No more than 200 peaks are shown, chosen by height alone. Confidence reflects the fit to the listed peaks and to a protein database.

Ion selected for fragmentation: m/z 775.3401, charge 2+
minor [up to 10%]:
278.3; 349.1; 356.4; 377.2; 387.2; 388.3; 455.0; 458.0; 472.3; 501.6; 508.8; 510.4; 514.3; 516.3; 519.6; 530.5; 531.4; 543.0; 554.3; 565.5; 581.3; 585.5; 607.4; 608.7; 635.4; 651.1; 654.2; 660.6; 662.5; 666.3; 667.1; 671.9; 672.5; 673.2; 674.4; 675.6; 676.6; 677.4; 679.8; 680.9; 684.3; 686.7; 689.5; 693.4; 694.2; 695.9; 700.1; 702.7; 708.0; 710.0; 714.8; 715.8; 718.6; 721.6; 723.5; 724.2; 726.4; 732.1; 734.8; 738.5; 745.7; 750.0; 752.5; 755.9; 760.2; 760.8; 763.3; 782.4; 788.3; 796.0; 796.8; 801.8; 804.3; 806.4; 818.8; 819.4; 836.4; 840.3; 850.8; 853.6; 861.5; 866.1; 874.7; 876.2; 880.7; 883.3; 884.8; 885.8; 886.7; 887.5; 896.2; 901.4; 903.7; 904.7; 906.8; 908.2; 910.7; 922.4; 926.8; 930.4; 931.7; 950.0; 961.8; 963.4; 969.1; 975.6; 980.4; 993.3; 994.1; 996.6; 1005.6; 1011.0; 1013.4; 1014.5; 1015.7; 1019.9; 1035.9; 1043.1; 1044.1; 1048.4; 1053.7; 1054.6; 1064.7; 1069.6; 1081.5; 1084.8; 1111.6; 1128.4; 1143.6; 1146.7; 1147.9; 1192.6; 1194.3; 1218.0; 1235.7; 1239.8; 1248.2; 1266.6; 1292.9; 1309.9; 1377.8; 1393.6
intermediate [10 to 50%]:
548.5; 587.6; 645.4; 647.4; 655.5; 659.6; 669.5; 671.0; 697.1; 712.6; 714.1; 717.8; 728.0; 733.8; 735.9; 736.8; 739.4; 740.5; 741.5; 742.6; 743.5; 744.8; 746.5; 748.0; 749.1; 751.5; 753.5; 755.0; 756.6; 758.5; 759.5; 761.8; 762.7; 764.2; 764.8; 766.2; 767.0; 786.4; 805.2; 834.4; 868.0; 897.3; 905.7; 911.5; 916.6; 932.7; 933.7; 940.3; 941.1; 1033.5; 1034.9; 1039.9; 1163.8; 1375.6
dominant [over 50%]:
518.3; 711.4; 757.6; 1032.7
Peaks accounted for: y4 at 518.3, y5 at 647.4, y7 at 905.7, y9 at 1163.8, y12²⁺ at 732.1, b5 at 516.3, b6 at 645.4, b9 at 1032.7, b12 at 1375.6, b9-H2O at 1014.5, b10-H2O at 1111.6, y7 13C at 906.8, b9-H2O 13C at 1015.7, b9 13C at 1033.5
Top candidate: SAVEEEEEEPVM[Oxidation]R
P(correct): 98%
Modified residues: oxidation on M12
Molecular formula: C62H100N16O28S
Calculated mass: 1548.6614 Da
Share of listed intensity explained: 12%
Backbone bonds with an ion: 7 of 12
Species: Selaginella moellendorffii
Precursor neutral mass: 1548.666 Da
Order not shown by the fragments: A2-E4, P10-M12

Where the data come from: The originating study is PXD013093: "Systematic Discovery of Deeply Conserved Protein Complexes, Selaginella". Organism: Selaginella moellendorffii. The sample: run type: fraction series; material: green tissue; extract: native protein extract, size exclusion chromatography; fraction: SEC fraction 06. The sample was digested using trypsin. Instrument | Orbitrap Fusion Lumos. Low-resolution MS/MS; allow 0.5 m/z on fragment masses.